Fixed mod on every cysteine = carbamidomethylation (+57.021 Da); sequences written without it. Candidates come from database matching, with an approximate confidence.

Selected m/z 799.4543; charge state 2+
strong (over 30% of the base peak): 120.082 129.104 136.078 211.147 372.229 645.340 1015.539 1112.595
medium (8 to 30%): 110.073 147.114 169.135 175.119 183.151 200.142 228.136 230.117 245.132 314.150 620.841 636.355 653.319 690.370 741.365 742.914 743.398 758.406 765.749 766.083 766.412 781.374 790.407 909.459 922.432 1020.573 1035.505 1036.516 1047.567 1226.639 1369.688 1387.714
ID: IPFKPLCELQPGAK
Estimated confidence: very high
Mods: only the fixed ones | Molecular formula: C74H120N18O19S | Source protein: Bifunctional glutamate/proline--tRNA ligase (EPRS1, P07814) | Protein positions: 1481-1494 | Protein's organism: Homo sapiens | Precursor neutral mass: 1596.894 Da | Residues whose order the peaks leave open: L6-Q10, P11-A13
Fragment assignments:
  147.114 y1
  372.229 y4
  1015.539 y9
  1112.595 y10
  620.841 y11^2
  1387.714 y12
  742.914 y13^2
  211.147 b2
  1226.639 b10
  129.104 y1-H2O
  200.142 y2-H2O
  183.151 a2
  741.365 internal PLCELQ
  743.398 internal PFKPLC
  120.082 immonium F

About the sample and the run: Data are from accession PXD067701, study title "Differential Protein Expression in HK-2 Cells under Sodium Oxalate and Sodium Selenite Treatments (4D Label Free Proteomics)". Organism(s): Homo sapiens. Conditions of this sample: strain: HK-2; material: cells; treatment: sodium oxalate. Protein digestion was performed with trypsin. Acquisition: HCD on Q Exactive.